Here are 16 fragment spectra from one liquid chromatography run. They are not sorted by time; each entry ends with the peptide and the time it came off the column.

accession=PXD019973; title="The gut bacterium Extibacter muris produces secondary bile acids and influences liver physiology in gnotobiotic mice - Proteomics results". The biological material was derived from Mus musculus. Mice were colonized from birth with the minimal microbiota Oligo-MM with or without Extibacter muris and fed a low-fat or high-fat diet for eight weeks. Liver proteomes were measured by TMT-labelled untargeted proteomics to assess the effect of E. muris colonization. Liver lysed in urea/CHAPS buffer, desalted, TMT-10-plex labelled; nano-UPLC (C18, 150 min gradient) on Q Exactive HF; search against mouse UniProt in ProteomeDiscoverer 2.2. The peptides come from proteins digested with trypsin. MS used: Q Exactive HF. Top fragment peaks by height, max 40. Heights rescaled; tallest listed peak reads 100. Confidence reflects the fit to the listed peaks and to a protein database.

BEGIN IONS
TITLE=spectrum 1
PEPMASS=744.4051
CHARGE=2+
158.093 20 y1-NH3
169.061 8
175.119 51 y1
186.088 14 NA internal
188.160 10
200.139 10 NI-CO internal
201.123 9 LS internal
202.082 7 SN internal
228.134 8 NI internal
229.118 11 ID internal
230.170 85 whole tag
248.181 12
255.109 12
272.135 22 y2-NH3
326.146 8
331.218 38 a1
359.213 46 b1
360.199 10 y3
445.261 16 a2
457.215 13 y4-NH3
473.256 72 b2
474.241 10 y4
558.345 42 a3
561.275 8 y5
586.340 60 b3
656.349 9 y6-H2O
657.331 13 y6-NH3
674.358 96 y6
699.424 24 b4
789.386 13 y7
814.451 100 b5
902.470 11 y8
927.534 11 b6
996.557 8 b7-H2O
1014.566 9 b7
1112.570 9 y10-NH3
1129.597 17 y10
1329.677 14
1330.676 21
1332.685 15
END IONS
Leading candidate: (tmt)-ENIIDLSNANR, 0.99
tR = 64.5 min

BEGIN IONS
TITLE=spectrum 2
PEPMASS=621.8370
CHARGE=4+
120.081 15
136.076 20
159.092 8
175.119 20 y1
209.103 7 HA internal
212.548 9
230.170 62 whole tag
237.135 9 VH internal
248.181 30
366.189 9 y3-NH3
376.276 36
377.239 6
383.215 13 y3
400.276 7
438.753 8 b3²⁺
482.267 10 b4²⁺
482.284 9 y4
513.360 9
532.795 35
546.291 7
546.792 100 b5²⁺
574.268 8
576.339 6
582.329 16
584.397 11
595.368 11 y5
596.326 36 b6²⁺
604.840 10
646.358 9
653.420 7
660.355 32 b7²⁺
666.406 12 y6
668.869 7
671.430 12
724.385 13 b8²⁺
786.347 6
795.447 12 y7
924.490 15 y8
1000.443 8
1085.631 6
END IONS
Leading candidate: (tmt)-K(tmt)C(cam)ESEVQQLEEALVHAR, 0.99
tR = 77.9 min

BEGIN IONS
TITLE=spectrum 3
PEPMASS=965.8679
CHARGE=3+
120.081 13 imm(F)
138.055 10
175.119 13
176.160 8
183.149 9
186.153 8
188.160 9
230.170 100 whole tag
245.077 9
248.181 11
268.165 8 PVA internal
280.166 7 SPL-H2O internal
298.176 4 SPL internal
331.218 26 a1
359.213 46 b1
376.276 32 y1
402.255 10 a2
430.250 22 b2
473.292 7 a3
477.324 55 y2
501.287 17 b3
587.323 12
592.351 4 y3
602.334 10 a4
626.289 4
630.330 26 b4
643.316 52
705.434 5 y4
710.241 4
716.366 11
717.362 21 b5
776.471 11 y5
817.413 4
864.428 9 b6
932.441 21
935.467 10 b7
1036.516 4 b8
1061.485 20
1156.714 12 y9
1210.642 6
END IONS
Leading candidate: (tmt)-EAAESFATSPLSYRPVAIALDTK(tmt), 0.99
tR = 91.2 min

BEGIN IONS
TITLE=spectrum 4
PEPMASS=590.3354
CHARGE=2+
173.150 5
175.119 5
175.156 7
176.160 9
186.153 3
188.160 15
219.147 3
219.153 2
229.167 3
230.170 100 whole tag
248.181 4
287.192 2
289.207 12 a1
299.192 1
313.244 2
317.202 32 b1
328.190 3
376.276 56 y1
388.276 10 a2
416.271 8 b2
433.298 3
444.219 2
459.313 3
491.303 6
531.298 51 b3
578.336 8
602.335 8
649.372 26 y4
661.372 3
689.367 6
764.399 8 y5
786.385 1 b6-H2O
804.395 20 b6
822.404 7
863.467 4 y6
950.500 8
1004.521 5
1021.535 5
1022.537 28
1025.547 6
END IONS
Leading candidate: (tmt)-SVDEGSK(tmt), 0.85
tR = 34.8 min

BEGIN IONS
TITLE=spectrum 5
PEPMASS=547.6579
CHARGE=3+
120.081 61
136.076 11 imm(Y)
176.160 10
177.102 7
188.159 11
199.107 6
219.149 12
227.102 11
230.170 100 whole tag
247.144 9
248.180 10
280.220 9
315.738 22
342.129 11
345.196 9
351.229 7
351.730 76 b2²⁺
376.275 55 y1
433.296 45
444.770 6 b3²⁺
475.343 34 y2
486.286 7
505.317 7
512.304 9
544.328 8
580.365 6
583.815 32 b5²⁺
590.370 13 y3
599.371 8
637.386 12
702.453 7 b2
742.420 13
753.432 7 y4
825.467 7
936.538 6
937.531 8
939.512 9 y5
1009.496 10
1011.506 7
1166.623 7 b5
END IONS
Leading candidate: (tmt)-K(tmt)DWYDVK(tmt), 0.99
tR = 62.6 min

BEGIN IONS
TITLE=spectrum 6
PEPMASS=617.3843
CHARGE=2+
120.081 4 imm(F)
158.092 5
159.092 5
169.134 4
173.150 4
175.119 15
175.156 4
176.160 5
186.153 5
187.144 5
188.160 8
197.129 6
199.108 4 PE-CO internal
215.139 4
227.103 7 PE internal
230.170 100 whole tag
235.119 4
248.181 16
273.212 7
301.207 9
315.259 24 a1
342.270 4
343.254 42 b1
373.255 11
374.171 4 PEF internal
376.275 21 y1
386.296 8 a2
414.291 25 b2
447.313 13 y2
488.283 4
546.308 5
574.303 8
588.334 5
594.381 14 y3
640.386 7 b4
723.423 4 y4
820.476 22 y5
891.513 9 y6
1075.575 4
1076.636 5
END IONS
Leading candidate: (tmt)-LAPEFAK(tmt), 0.99
tR = 65.5 min

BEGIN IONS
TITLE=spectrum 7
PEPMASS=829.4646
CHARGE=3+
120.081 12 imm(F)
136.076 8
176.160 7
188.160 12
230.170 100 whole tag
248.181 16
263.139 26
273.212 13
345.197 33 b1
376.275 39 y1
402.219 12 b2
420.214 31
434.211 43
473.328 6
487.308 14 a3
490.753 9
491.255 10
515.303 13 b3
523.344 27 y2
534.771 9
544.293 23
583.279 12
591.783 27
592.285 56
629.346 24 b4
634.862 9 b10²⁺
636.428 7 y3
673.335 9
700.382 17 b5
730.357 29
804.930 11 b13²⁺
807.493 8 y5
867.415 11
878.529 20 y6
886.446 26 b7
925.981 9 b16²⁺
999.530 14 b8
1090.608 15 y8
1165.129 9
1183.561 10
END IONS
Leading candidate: (tmt)-DGLNAEGLLRQPDAGNIFK(tmt), 0.99
tR = 85.3 min

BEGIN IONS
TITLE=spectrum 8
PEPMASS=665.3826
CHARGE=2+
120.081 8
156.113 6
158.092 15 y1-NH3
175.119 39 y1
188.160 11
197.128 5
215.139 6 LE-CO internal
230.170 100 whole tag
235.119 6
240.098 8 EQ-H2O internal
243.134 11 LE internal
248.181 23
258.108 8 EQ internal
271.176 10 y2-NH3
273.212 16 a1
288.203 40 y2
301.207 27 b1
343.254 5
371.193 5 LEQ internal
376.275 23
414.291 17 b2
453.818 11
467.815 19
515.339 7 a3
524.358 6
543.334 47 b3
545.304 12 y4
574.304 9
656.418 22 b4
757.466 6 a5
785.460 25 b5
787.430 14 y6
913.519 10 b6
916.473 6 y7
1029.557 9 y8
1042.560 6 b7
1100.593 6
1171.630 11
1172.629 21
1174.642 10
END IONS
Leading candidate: (tmt)-ALELEQELR, 0.99
tR = 70.4 min

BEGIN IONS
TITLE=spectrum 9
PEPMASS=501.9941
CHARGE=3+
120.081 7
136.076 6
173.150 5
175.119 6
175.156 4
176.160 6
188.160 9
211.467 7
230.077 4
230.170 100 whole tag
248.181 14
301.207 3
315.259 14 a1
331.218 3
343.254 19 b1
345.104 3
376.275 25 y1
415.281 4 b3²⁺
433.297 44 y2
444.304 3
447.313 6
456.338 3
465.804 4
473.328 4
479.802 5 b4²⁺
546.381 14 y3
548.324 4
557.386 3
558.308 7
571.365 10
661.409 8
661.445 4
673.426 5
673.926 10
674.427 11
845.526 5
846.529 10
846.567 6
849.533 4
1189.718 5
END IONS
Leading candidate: (tmt)-LK(tmt)EELGK(tmt), 0.98
tR = 55.4 min

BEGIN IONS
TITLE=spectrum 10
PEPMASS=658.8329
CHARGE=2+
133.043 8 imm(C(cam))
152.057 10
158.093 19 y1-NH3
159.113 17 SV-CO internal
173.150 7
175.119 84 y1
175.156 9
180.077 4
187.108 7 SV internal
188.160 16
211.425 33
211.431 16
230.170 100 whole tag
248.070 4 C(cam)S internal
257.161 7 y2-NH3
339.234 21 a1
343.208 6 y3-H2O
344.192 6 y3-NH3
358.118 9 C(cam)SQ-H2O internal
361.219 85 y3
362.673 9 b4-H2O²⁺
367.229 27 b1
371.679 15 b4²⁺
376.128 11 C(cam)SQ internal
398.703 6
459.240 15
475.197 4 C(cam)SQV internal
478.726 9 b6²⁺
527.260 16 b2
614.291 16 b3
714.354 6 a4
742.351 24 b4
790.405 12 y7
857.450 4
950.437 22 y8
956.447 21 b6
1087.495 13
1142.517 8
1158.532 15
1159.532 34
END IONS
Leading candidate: (tmt)-HC(cam)SQVDSVR, 0.99
tR = 19.8 min

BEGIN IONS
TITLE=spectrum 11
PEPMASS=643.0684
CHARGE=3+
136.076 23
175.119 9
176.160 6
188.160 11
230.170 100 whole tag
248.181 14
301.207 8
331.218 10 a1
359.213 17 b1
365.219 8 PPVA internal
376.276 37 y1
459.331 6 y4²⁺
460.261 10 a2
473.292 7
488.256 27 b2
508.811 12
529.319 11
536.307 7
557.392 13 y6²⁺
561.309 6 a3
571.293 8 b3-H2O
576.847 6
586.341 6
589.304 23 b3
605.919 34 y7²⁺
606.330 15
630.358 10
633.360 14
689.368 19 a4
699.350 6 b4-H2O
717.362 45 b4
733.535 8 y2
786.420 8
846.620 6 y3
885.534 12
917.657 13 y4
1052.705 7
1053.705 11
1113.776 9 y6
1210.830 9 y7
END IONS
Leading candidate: (tmt)-EETQPPVALK(tmt)K(tmt), 0.99
tR = 53.7 min

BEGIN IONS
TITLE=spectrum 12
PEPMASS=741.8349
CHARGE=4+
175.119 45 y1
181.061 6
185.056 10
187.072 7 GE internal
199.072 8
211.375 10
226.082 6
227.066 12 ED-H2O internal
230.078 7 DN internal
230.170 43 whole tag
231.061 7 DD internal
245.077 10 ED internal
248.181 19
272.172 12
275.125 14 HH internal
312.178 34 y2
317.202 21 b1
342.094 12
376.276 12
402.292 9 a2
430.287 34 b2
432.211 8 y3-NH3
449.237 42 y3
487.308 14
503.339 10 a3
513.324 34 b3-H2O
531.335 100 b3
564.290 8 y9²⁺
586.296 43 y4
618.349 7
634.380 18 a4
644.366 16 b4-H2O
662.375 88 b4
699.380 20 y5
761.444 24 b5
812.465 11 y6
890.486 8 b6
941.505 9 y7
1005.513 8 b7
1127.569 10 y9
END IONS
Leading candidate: (tmt)-SLTMVEDNEDDDEDGEELLHHHR, 0.99
tR = 60.7 min

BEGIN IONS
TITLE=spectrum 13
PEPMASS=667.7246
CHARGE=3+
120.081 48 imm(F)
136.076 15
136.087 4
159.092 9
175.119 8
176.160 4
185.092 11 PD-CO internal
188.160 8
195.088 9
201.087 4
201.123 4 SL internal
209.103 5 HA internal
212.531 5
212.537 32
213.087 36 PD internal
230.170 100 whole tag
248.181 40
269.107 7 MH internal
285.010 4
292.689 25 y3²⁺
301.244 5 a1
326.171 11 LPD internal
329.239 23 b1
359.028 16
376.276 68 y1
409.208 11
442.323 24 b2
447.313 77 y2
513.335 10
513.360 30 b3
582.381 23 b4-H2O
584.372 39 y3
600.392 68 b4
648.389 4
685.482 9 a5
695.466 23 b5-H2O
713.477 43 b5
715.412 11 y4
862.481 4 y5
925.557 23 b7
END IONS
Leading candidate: (tmt)-VIASLPDLTFMHAK(tmt), 0.99
tR = 93.2 min

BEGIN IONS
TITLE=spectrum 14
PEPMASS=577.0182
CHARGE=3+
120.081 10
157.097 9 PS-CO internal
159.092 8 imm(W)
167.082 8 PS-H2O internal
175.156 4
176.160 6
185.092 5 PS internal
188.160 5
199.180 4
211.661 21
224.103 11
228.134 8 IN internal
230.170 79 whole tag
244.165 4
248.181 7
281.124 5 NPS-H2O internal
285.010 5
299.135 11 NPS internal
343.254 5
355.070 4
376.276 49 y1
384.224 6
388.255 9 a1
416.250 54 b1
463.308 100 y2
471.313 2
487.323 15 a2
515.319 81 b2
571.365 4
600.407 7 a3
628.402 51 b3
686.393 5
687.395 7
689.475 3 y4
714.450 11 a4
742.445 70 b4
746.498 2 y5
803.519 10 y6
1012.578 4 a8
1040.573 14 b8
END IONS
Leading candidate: (tmt)-WVINPSGGLISK(tmt), 0.99
tR = 89.3 min

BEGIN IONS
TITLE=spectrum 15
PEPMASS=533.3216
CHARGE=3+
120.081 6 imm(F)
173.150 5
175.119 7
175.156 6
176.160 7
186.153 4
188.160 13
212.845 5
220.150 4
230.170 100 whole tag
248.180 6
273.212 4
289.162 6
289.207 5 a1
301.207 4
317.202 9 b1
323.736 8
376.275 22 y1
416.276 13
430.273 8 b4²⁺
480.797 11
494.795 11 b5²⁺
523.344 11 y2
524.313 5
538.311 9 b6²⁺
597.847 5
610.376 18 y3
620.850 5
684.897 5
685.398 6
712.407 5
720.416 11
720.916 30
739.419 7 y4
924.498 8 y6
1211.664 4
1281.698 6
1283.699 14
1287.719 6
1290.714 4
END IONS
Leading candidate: (tmt)-SK(tmt)GQESFK(tmt), 0.99
tR = 39.0 min

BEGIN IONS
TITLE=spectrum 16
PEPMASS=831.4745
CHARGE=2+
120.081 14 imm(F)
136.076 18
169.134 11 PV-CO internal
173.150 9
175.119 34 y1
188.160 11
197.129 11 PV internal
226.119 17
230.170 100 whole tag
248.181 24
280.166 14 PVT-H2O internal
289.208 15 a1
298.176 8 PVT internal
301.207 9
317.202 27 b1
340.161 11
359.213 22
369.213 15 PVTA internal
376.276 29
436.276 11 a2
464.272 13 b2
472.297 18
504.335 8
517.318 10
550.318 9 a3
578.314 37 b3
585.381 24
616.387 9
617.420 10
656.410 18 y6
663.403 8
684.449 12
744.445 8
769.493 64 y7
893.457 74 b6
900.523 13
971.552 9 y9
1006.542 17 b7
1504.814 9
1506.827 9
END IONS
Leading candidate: (tmt)-SFNISDIPVTAIR, 0.99
tR = 89.3 min